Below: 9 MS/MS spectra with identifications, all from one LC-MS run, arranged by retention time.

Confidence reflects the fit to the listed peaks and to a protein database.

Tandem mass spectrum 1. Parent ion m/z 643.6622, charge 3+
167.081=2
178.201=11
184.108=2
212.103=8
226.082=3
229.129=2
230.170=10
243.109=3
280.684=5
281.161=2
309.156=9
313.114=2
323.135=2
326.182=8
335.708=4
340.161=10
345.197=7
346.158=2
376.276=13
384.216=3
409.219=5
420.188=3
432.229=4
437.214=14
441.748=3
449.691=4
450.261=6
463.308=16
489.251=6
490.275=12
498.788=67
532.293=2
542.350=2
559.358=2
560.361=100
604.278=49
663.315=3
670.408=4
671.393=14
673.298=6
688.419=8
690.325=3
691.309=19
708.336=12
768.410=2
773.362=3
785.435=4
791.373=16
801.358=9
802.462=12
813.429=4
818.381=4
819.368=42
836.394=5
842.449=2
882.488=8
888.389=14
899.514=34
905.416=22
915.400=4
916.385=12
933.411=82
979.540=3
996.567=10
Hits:
- (+229.16)-DSGDSQNPPNQPSK(+229.16) (confidence 99%)
Modifications: a TMT 6/10/11-plex tag on the N-terminus and a TMT 6/10/11-plex tag on K14
Calculated monoisotopic mass: 1927.9641 Da
Identified fragments:
* 376.276 = y1
* 463.308 = y2
* 560.361 = y3
* 280.684 = y3^2
* 688.419 = y4
* 802.462 = y5
* 899.514 = y6
* 450.261 = y6^2
* 996.567 = y7
* 498.788 = y7^2
* 345.197 = b1
* 432.229 = b2
* 489.251 = b3
* 604.278 = b4
* 691.309 = b5
* 819.368 = b6
* 933.411 = b7
* 542.350 = y3-H2O
* 670.408 = y4-H2O
* 671.393 = y4-NH3
* 335.708 = y4-H2O^2
* 785.435 = y5-NH3
* 882.488 = y6-NH3
* 441.748 = y6-NH3^2
* 979.540 = y7-NH3
* 490.275 = y7-NH3^2
* 673.298 = b5-H2O
* 801.358 = b6-H2O
* 915.400 = b7-H2O
* 916.385 = b7-NH3
* 663.315 = a5
* 791.373 = a6
* 905.416 = a7
* 184.108 = internal NP-CO
* 212.103 = internal NP
* 243.109 = internal QN
* 309.156 = internal NPP
* 340.161 = internal QNP
* 437.214 = internal QNPP
* 230.170 = intact tag

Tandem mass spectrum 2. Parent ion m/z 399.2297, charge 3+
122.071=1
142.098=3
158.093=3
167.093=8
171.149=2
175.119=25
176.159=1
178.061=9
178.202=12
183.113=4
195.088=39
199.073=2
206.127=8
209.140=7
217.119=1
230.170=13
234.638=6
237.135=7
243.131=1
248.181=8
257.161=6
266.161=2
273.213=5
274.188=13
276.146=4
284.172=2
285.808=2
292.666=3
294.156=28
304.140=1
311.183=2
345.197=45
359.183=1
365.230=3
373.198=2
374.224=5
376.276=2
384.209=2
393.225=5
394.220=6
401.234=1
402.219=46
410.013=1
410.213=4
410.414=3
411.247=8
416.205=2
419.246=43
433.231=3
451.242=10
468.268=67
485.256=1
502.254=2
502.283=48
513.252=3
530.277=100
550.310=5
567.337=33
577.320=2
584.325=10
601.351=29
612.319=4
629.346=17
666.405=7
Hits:
- (+229.16)-N(+0.98)GQVVGHVR (confidence 99%)
Modifications: a TMT 6/10/11-plex tag on the N-terminus and deamidation on N1
Calculated monoisotopic mass: 1194.6672 Da
Protein: Sarcosine dehydrogenase, mitochondrial (Sardh, Q99LB7)
Protein's organism: Mus musculus
Identified fragments:
* 175.119 = y1
* 274.188 = y2
* 411.247 = y3
* 206.127 = y3^2
* 468.268 = y4
* 234.638 = y4^2
* 567.337 = y5
* 284.172 = y5^2
* 666.405 = y6
* 345.197 = b1
* 402.219 = b2
* 530.277 = b3
* 629.346 = b4
* 158.093 = y1-NH3
* 257.161 = y2-NH3
* 394.220 = y3-NH3
* 451.242 = y4-NH3
* 550.310 = y5-NH3
* 384.209 = b2-H2O
* 513.252 = b3-NH3
* 612.319 = b4-NH3
* 374.224 = a2
* 502.283 = a3
* 601.351 = a4
* 393.225 = p-H2O^3
* 167.093 = internal GH-CO
* 195.088 = internal GH
* 209.140 = internal HV-CO
* 237.135 = internal HV
* 294.156 = internal VGH
* 230.170 = intact tag

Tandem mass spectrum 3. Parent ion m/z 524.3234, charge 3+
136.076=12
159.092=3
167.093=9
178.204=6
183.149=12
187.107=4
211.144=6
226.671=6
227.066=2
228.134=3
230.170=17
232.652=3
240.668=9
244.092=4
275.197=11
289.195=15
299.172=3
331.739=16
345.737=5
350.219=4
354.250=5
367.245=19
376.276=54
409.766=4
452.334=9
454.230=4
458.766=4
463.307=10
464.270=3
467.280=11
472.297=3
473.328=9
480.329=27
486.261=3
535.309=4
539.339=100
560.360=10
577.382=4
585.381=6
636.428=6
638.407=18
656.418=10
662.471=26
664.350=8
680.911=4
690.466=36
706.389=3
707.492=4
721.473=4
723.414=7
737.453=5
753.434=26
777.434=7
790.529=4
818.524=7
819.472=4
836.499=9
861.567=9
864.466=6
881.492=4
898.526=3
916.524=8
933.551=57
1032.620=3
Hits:
- (+229.16)-ELLAPSGLPSK(+229.16) at M+1 (confidence 90%)
Modifications: a TMT 6/10/11-plex tag on the N-terminus and a TMT 6/10/11-plex tag on K11
Calculated monoisotopic mass: 1568.9543 Da
Protein: Kinesin-like protein KIF21A (Kif21a, Q9QXL2)
Protein's organism: Mus musculus
Identified fragments:
* 376.276 = y1
* 463.307 = y2
* 560.360 = y3
* 472.297 = b2
* 585.381 = b3
* 656.418 = b4
* 638.407 = b4-H2O
* 230.170 = intact tag

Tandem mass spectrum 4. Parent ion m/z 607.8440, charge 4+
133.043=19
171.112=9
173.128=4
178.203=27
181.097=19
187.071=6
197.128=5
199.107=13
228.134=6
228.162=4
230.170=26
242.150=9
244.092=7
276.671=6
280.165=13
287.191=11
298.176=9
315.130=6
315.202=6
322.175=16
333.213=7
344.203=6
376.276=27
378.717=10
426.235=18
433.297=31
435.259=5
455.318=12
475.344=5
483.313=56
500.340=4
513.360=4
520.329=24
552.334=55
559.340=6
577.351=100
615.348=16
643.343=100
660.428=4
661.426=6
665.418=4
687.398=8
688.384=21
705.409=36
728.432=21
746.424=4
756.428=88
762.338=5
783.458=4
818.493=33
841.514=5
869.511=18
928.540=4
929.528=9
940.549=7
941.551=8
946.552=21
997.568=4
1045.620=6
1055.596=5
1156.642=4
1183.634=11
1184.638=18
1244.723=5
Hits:
- (+229.16)-GPVC(+57.02)LLAGGEPTVQLQGSGK(+229.16) at M+2 (confidence 99%)
Modifications: a TMT 6/10/11-plex tag on the N-terminus, carbamidomethylation on C4 and a TMT 6/10/11-plex tag on K20
Calculated monoisotopic mass: 2425.3405 Da
Protein: Glycerate kinase (Glyctk, Q8QZY2)
Protein's organism: Mus musculus
Identified fragments:
* 376.276 = y1
* 433.297 = y2
* 520.329 = y3
* 577.351 = y4
* 705.409 = y5
* 818.493 = y6
* 946.552 = y7
* 1045.620 = y8
* 287.191 = b1
* 483.313 = b3
* 643.343 = b4
* 756.428 = b5
* 869.511 = b6
* 940.549 = b7
* 997.568 = b8
* 1183.634 = b10
* 559.340 = y4-H2O
* 687.398 = y5-H2O
* 688.384 = y5-NH3
* 344.203 = y5-H2O^2
* 928.540 = y7-H2O
* 929.528 = y7-NH3
* 455.318 = a3
* 615.348 = a4
* 728.432 = a5
* 841.514 = a6
* 171.112 = internal PT-CO
* 181.097 = internal PT-H2O
* 187.071 = internal GE
* 197.128 = internal PV
* 199.107 = internal PT
* 228.134 = internal VQ
* 242.150 = internal QL
* 244.092 = internal GGE
* 280.165 = internal PTV-H2O
* 298.176 = internal PTV
* 315.130 = internal AGGE
* 426.235 = internal PTVQ
* 133.043 = imm(C(cam))
* 230.170 = intact tag
* 941.551 = b7+i
* 1184.638 = b10+i

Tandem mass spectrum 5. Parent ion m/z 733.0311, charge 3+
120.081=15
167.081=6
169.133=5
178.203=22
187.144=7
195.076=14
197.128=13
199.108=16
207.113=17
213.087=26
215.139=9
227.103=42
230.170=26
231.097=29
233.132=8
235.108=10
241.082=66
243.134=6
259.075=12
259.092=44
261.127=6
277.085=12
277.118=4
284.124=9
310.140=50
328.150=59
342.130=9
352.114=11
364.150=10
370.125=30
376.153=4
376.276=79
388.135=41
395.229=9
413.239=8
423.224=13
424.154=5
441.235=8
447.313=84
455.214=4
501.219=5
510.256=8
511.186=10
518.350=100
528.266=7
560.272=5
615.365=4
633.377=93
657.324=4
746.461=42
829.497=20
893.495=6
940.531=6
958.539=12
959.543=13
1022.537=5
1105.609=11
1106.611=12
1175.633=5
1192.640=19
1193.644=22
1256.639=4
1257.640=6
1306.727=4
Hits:
- EEEIPETISFEM(+15.99)LDAAK(+229.16) (confidence 99%)
Modifications: oxidation on M12 and a TMT 6/10/11-plex tag on K17
Calculated monoisotopic mass: 2196.0711 Da
Protein: Protein FAM162A (Fam162a, Q9D6U8)
Protein's organism: Mus musculus
Identified fragments:
* 376.276 = y1
* 447.313 = y2
* 518.350 = y3
* 633.377 = y4
* 746.461 = y5
* 893.495 = y6
* 1022.537 = y7
* 1256.639 = y9
* 259.092 = b2
* 388.135 = b3
* 501.219 = b4
* 615.365 = y4-H2O
* 829.497 = y6-CH4SO
* 958.539 = y7-CH4SO
* 1105.609 = y8-CH4SO
* 1192.640 = y9-CH4SO
* 241.082 = b2-H2O
* 370.125 = b3-H2O
* 231.097 = a2
* 187.144 = internal TI-CO
* 197.128 = internal TI-H2O
* 199.108 = internal PE-CO
* 207.113 = internal SF-CO
* 215.139 = internal TI
* 227.103 = internal PE
* 233.132 = internal M(+15.99)L-CO
* 235.108 = internal SF
* 243.134 = internal EI
* 259.075 = internal EM(+15.99)-H2O
* 261.127 = internal M(+15.99)L
* 277.085 = internal EM(+15.99)
* 277.118 = internal FE
* 310.140 = internal PET-H2O
* 328.150 = internal PET
* 364.150 = internal SFE
* 376.153 = internal M(+15.99)LD
* 424.154 = internal FEM(+15.99)
* 441.235 = internal IPET
* 511.186 = internal SFEM(+15.99)
* 528.266 = internal PETIS
* 120.081 = imm(F)
* 230.170 = intact tag
* 959.543 = y7-CH4SO+i
* 1106.611 = y8-CH4SO+i
* 1193.644 = y9-CH4SO+i
* 1257.640 = y9+i

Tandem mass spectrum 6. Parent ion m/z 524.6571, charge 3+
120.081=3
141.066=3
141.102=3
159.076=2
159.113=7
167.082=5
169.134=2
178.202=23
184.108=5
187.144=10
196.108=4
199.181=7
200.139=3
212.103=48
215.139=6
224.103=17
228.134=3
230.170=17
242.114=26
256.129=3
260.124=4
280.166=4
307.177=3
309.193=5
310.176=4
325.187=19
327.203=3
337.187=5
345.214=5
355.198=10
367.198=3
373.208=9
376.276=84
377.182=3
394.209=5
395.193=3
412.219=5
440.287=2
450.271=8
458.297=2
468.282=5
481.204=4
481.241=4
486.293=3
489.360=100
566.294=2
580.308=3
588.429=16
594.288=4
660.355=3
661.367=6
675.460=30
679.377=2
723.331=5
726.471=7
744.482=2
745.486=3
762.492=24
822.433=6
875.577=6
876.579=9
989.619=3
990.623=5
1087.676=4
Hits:
- GTTLIPNLSSVLK(+229.16) (confidence 99%)
Modifications: a TMT 6/10/11-plex tag on K13
Calculated monoisotopic mass: 1570.9497 Da
Protein: Cytochrome P450 2D26 (Cyp2d26, Q8CIM7)
Protein's organism: Mus musculus
Identified fragments:
* 376.276 = y1
* 489.360 = y2
* 588.429 = y3
* 675.460 = y4
* 762.492 = y5
* 875.577 = y6
* 989.619 = y7
* 159.076 = b2
* 260.124 = b3
* 373.208 = b4
* 486.293 = b5
* 744.482 = y5-H2O
* 141.066 = b2-H2O
* 242.114 = b3-H2O
* 355.198 = b4-H2O
* 468.282 = b5-H2O
* 679.377 = b7-H2O
* 345.214 = a4
* 458.297 = a5
* 184.108 = internal PN-CO
* 187.144 = internal TL-CO
* 200.139 = internal NL-CO
* 212.103 = internal PN
* 215.139 = internal TL
* 228.134 = internal NL
* 325.187 = internal IPN
* 412.219 = internal PNLS
* 230.170 = intact tag

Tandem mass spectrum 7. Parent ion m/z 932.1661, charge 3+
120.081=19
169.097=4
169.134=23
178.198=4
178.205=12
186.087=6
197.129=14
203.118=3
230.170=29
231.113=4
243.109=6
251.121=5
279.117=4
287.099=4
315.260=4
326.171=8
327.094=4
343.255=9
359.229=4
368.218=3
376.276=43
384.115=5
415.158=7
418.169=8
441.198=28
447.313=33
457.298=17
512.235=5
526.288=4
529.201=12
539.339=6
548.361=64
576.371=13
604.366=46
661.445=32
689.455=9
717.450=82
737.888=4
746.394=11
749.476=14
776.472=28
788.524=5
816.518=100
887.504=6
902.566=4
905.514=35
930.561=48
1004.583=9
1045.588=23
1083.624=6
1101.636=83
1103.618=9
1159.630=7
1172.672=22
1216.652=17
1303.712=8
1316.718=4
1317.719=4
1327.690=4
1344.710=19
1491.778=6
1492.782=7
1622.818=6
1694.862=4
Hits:
- (+229.16)-INFLVNN(+0.98)GGGQFMAPVEDITAK(+229.16) (confidence 99%)
Modifications: a TMT 6/10/11-plex tag on the N-terminus, deamidation on N7 and a TMT 6/10/11-plex tag on K22
Calculated monoisotopic mass: 2793.4777 Da
Protein: Peroxisomal trans-2-enoyl-CoA reductase (Pecr, Q99MZ7)
Protein's organism: Mus musculus
Identified fragments:
* 376.276 = y1
* 447.313 = y2
* 548.361 = y3
* 661.445 = y4
* 776.472 = y5
* 905.514 = y6
* 1004.583 = y7
* 1101.636 = y8
* 1172.672 = y9
* 1303.712 = y10
* 343.255 = b1
* 457.298 = b2
* 604.366 = b3
* 717.450 = b4
* 816.518 = b5
* 930.561 = b6
* 1045.588 = b7
* 1159.630 = b9
* 1216.652 = b10
* 1344.710 = b11
* 1491.778 = b12
* 1622.818 = b13
* 887.504 = y6-H2O
* 1083.624 = y8-H2O
* 1327.690 = b11-NH3
* 315.260 = a1
* 576.371 = a3
* 689.455 = a4
* 788.524 = a5
* 902.566 = a6
* 1316.718 = a11
* 169.097 = internal AP
* 169.134 = internal PV-CO
* 186.087 = internal GQ
* 197.129 = internal PV
* 243.109 = internal GGQ
* 251.121 = internal FM-CO
* 279.117 = internal FM
* 287.099 = internal NN(+0.98)G
* 326.171 = internal PVE
* 441.198 = internal PVED
* 120.081 = imm(F)
* 230.170 = intact tag
* 1317.719 = a11+i
* 1492.782 = b12+i

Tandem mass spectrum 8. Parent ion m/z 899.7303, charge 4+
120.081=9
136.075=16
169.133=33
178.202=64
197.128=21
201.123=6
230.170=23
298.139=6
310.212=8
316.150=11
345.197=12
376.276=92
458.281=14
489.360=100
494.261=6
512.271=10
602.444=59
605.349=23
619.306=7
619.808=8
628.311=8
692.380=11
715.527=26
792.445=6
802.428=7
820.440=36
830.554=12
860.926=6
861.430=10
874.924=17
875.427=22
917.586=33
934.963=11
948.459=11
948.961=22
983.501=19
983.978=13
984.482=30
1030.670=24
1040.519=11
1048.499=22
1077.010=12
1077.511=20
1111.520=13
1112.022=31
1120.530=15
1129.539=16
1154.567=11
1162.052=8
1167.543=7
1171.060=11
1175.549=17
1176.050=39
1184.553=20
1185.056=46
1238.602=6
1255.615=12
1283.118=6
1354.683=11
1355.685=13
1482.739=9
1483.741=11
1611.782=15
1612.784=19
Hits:
- (+229.16)-DIFSQYGNTVQEHFAEGSQPVLSDLLLK(+229.16) at M+2 (confidence 99%)
Modifications: a TMT 6/10/11-plex tag on the N-terminus and a TMT 6/10/11-plex tag on K28
Calculated monoisotopic mass: 3592.8819 Da
Protein: UDP-glucuronosyltransferase 3A1 (Ugt3a1, Q3UP75)
Protein's organism: Mus musculus
Identified fragments:
* 376.276 = y1
* 489.360 = y2
* 602.444 = y3
* 715.527 = y4
* 830.554 = y5
* 917.586 = y6
* 1030.670 = y7
* 345.197 = b1
* 458.281 = b2
* 605.349 = b3
* 692.380 = b4
* 820.440 = b5
* 983.501 = b6
* 1040.519 = b7
* 1154.567 = b8
* 1255.615 = b9
* 1354.683 = b10
* 1482.739 = b11
* 1611.782 = b12
* 874.924 = b13^2
* 948.459 = b14^2
* 983.978 = b15^2
* 1048.499 = b16^2
* 1077.010 = b17^2
* 1120.530 = b18^2
* 1184.553 = b19^2
* 802.428 = b5-H2O
* 1111.520 = b18-H2O^2
* 1112.022 = b18-NH3^2
* 1175.549 = b19-H2O^2
* 1176.050 = b19-NH3^2
* 792.445 = a5
* 169.133 = internal PV-CO
* 197.128 = internal PV
* 201.123 = internal TV
* 298.139 = internal LSD-H2O
* 310.212 = internal PVL
* 316.150 = internal LSD
* 512.271 = internal PVLSD
* 120.081 = imm(F)
* 136.075 = imm(Y)
* 230.170 = intact tag
* 875.427 = b13^2+i
* 948.961 = b14^2+i
* 984.482 = b15^2+i
* 1077.511 = b17^2+i
* 1185.056 = b19^2+i
* 1355.685 = b10+i
* 1483.741 = b11+i
* 1612.784 = b12+i

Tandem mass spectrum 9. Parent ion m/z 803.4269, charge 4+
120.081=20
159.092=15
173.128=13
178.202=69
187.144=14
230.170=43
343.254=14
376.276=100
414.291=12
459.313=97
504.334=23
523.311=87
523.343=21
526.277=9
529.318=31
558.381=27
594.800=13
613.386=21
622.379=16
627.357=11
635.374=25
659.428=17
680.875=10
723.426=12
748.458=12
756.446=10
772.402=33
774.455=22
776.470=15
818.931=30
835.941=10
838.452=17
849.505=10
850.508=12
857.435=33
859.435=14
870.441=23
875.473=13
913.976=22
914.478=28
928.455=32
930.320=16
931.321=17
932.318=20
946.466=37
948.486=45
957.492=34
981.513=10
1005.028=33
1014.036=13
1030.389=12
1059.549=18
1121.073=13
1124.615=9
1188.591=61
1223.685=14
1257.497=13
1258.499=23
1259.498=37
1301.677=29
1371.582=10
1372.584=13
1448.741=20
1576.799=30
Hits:
- (+229.16)-LADQDSSIEIFQHISLMTLDTVM(+15.99)K(+229.16) at M+1 (confidence 99%)
Modifications: a TMT 6/10/11-plex tag on the N-terminus, oxidation on M23 and a TMT 6/10/11-plex tag on K24
Calculated monoisotopic mass: 3208.6765 Da
Protein: Cytochrome P450 4A10 (Cyp4a10, O88833)
Protein's organism: Mus musculus
Identified fragments:
* 376.276 = y1
* 523.311 = y2
* 622.379 = y3
* 723.426 = y4
* 838.452 = y5
* 343.254 = b1
* 414.291 = b2
* 529.318 = b3
* 772.402 = b5
* 859.435 = b6
* 946.466 = b7
* 1059.549 = b8
* 1188.591 = b9
* 1301.677 = b10
* 1448.741 = b11
* 1576.799 = b12
* 857.435 = b13^2
* 913.976 = b14^2
* 957.492 = b15^2
* 1014.036 = b16^2
* 459.313 = y2-CH4SO
* 558.381 = y3-CH4SO
* 659.428 = y4-CH4SO
* 774.455 = y5-CH4SO
* 928.455 = b7-H2O
* 948.486 = b15-H2O^2
* 1005.028 = b16-H2O^2
* 1121.073 = b18-H2O^2
* 526.277 = internal IFQH
* 120.081 = imm(F)
* 230.170 = intact tag
* 914.478 = b14^2+i

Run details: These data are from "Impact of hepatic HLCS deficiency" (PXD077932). The material is from Mus musculus. Conditions of this sample: run type: fraction series; material: liver; genotype: Hlcs floxed; time: 24 h fasted; tmt mix: eGFP-injected control and iCre-injected Hlcs liver knockout; fraction: 10. Proteolytic enzyme: trypsin. The spectra come from Orbitrap Fusion Lumos, and fragmentation was by HCD.